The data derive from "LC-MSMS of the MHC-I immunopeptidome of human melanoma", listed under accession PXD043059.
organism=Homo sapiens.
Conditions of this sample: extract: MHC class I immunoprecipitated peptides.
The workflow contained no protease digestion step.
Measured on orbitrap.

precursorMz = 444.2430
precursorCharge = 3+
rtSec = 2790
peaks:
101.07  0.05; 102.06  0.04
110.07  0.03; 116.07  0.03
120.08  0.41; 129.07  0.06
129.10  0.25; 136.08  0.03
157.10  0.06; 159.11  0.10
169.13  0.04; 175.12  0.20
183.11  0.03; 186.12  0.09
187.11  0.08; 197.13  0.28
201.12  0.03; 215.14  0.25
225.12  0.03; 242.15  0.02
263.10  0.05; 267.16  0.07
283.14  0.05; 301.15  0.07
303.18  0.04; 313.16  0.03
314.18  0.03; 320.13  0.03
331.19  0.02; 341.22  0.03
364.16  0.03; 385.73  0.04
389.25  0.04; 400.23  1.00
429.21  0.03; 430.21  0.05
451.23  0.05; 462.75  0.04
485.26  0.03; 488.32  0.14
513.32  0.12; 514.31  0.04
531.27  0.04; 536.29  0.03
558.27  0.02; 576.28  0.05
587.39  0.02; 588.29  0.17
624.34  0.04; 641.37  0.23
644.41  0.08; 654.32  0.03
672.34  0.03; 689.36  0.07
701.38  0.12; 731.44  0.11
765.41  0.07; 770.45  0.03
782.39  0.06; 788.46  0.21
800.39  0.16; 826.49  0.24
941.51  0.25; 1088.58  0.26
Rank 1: EIFDGKQIPQR (99%)
Modified residues: none
Molecular formula: C59H95N17O18
Calculated monoisotopic mass: 1329.7041 Da
Backbone bonds with an ion: 8 of 10
Taxon: Homo sapiens
Order taken from the database: E1-I2, G5-K6
Explained peaks: 175.12 y1, 303.18 y2, 400.23 y3, 513.32 y4, 641.37 y5, 826.49 y7, 941.51 y8, 1088.58 y9, 624.34 y5-NH3, 462.75 y8-NH3++, 536.29 y9-NH3++, 225.12 b2-H2O, 672.34 b6-H2O, 800.39 b7-H2O, 102.06 a1, 215.14 a2, 186.12 int(GK), 242.15 int(QI), 263.10 int(FD), 314.18 int(GKQ), 320.13 int(FDG), 429.21 int(DGKQ), 101.07 Q immonium, 120.08 F immonium
Probably mixed in: VGSGVVTLR (2+, m/z 444.27): 157.10 b2, 301.15 b4, 389.25 y3, 488.32 y4, 587.39 y5, 644.41 y6, 731.44 y7, 788.46 y8